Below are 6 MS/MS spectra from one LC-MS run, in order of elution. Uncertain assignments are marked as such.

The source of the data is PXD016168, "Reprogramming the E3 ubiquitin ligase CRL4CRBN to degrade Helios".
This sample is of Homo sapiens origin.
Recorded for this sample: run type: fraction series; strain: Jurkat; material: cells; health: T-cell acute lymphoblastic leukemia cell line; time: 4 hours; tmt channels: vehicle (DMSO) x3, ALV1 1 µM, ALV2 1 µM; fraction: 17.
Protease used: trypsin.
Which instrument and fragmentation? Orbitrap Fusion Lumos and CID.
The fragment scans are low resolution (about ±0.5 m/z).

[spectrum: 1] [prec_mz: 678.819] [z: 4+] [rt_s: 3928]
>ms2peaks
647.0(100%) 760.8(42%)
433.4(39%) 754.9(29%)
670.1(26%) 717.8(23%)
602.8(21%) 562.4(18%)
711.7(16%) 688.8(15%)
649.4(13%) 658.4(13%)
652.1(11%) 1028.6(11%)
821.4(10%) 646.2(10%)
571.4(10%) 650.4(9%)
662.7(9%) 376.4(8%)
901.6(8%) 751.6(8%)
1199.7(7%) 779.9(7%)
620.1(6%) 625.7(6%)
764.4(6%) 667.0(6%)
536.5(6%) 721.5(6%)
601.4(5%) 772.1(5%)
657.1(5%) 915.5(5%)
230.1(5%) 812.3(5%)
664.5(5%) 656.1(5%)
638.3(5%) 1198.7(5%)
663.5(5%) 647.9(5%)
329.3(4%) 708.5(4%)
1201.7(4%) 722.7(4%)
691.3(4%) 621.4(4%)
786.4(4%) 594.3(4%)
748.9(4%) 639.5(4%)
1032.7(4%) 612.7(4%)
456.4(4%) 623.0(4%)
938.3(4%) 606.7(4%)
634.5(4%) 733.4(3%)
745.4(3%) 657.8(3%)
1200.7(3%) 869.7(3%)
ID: (tmt)-SW(diox)VGFSGGQHHTVC(cam)M(ox)DSEGK(tmt)
Confidence: very likely
Chemical formula: C109[13C]8H176N30[15N]2O38S2
Marked peaks: y1 at 376.4; y2 at 433.4; y3 at 562.4; y4 at 649.4; y5 at 764.4; y15++ at 938.3; y19++ at 1198.7; b3 at 634.5; b4 at 691.3; b11++ at 721.5; b12++ at 772.1; b13++ at 821.4; b14++ at 901.6; b16++ at 1032.7; b16+++ at 688.8; b17+++ at 717.8; b18+++ at 760.8

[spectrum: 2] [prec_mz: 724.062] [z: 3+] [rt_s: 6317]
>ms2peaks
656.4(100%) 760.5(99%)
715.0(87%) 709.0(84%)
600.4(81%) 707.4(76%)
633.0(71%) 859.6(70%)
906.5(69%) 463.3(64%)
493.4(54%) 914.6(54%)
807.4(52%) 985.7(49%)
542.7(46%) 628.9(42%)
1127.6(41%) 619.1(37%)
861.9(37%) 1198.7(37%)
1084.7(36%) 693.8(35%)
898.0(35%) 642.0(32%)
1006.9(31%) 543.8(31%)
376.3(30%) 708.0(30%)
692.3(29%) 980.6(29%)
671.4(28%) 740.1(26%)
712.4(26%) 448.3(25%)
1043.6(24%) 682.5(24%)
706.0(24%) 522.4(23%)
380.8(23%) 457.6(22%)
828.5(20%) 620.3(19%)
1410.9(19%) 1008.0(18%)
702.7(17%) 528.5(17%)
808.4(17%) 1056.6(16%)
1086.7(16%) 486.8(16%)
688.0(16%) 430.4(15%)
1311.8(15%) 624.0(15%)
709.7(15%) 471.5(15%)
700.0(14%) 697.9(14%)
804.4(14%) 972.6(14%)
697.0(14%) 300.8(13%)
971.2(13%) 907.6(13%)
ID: (tmt)-LQAQ(deam)QDAVNIVC(cam)HSK(tmt)
Confidence: likely
Also possible: (tmt)-LQ(deam)AQQDAVNIVC(cam)HSK(tmt) (long shot); (tmt)-LQAQQ(deam)DAVNIVC(cam)HSK(tmt) (long shot)
Marked peaks (best match): y1 at 376.3; y2 at 463.3; y3 at 600.4; y3++ at 300.8; y4 at 760.5; y4++ at 380.8; y5 at 859.6; y5++ at 430.4; y6 at 972.6; y6++ at 486.8; y7 at 1086.7; y9++ at 628.9; b2 at 471.5; b4 at 671.4; b7 at 985.7; b7++ at 493.4; b8 at 1084.7; b8++ at 542.7; b9 at 1198.7; b10 at 1311.8; b10++ at 656.4; b11 at 1410.9; b11++ at 706.0; b14++ at 898.0; b11-H2O++ at 697.0; y14++ or b6 at 914.6

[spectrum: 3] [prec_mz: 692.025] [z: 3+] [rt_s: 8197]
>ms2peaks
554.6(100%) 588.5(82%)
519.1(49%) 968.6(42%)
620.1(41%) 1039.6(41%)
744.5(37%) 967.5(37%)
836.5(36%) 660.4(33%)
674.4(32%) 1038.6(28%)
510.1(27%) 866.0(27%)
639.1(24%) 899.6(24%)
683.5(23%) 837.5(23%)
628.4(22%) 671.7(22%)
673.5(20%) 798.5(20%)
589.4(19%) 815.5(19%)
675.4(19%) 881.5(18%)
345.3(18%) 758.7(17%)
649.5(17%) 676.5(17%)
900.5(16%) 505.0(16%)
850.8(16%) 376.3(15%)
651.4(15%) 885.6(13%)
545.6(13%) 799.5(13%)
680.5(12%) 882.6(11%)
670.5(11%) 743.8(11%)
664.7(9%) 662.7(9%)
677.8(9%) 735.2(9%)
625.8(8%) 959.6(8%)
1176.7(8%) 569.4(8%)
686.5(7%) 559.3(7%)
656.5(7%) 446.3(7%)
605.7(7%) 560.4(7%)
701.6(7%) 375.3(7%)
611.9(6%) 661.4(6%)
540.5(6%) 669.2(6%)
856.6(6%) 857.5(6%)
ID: (tmt)-N(deam)NEPLTHAMYNLASLR
Confidence: likely
Also possible: (tmt)-NN(deam)EPLTHAMYNLASLR (long shot)
Marked peaks (best match): y3 at 375.3; y4 at 446.3; y5 at 559.3; y6 at 673.5; y7 at 836.5; y8 at 967.5; y9 at 1038.6; y10++ at 588.5; y11++ at 639.1; y13++ at 743.8; b1 at 345.3; b5 at 798.5; b6 at 899.6; b7++ at 519.1; b8++ at 554.6; b9++ at 620.1; b10++ at 701.6; b11++ at 758.7; y6-NH3 at 656.5; y15-H2O++ at 856.6; b6-H2O at 881.5; b8-H2O++ at 545.6; b5 isotope at 799.5; y7 isotope at 837.5; b6-H2O isotope at 882.6; b6 isotope at 900.5

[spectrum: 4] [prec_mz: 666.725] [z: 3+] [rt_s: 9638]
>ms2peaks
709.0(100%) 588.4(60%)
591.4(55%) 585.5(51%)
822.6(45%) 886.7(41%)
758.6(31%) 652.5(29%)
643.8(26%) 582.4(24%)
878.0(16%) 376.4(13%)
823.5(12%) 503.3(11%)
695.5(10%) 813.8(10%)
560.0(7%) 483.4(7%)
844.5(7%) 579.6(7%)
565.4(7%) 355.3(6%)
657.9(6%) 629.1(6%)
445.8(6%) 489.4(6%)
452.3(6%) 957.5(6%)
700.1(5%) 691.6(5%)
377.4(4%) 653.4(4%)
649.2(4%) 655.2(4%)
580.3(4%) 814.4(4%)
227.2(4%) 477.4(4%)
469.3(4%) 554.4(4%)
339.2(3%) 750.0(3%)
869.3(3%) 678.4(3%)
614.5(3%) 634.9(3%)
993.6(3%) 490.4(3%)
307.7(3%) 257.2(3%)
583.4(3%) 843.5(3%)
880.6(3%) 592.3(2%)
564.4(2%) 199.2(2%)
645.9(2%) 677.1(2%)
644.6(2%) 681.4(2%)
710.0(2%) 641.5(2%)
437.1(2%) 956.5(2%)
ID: IIQQVLQGLDYLHTK(tmt)
Confidence: near certain
Chemical formula: C89[13C]4H153N22[15N]O25
Marked peaks: y1 at 376.4; y2 at 477.4; y3 at 614.5; y6++ at 503.3; y7++ at 560.0; y8++ at 588.4; y9++ at 652.5; y10++ at 709.0; y11++ at 758.6; y12++ at 822.6; y13++ at 886.7; y13+++ at 591.4; b2 at 227.2; b3 at 355.3; b4 at 483.4; b5 at 582.4; b6 at 695.5; b8 at 880.6; b9 at 993.6; y12-H2O++ at 813.8; b5-H2O at 564.4; a2 at 199.2; y9-NH3++ or y9-H2O++ at 643.8; y13-NH3++ or y13-H2O++ at 878.0; y1 isotope at 377.4; b5 isotope at 583.4

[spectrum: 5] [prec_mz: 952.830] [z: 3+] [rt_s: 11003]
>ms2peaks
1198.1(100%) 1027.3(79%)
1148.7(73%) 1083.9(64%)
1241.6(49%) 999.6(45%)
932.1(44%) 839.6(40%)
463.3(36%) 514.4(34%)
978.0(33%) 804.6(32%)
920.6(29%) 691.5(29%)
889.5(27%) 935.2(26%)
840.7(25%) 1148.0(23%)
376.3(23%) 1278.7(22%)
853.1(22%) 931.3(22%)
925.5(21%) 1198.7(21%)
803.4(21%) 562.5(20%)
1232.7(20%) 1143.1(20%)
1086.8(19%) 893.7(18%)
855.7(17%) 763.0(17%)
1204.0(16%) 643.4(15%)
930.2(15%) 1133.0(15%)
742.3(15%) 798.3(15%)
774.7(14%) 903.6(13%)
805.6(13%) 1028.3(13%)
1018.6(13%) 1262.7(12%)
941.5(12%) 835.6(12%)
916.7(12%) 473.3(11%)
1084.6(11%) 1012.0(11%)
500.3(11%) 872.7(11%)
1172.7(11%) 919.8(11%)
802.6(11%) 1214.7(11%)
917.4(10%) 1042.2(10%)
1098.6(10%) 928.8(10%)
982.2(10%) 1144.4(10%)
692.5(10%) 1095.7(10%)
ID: (tmt)-HPSVESVVQC(cam)EIDEDVIQ(deam)VSK(tmt)
Confidence: very likely
Chemical formula: C117[13C]8H204N28[15N]2O43S
Marked peaks: y1 at 376.3; y2 at 463.3; y3 at 562.5; y4 at 691.5; y5 at 804.6; y6 at 903.6; y7 at 1018.6; y9 at 1262.7; b12++ at 798.3; b13++ at 855.7; b16++ at 1027.3; b17++ at 1083.9; b19++ at 1198.1; b20++ at 1241.6; b18++ or y8 at 1148.0; y4 isotope at 692.5; y5 isotope at 805.6

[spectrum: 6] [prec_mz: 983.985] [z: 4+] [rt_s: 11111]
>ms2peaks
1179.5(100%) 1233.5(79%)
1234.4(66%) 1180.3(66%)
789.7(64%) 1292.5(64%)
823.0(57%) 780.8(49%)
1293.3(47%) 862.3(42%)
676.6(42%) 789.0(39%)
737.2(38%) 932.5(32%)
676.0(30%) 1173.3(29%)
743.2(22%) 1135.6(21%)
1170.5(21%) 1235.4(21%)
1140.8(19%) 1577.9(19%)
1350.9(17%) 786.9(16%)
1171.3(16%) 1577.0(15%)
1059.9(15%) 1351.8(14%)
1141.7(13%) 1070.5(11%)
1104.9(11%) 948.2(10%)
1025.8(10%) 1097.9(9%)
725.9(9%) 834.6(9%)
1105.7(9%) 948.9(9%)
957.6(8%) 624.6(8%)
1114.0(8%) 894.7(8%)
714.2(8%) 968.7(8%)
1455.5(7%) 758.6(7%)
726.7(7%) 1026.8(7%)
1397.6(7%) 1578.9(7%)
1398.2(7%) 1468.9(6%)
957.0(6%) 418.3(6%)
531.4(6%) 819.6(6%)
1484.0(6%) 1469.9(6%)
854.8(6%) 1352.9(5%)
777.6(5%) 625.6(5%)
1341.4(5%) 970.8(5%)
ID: (tmt)-MTEQHFPHPIQSFSPESM(ox)PEPLN(deam)GPINILGEGR
Confidence: toss-up
Also possible: (tmt)-M(ox)TEQHFPHPIQSFSPESMPEPLN(deam)GPINILGEGR (toss-up)
Marked peaks (best match): y4 at 418.3; y5 at 531.4; y7 at 758.6; y9 at 968.7; y10 at 1025.8; y11 at 1140.8; y13 at 1350.9; y13++ at 676.0; y15 at 1577.0; y16++ at 862.3; y18++ at 970.8; b14++ at 948.9; b20++ at 1292.5; y22++ or b18++ at 1179.5; y10 isotope at 1026.8; y11 isotope at 1141.7; y13 isotope at 1351.8; y15 isotope at 1577.9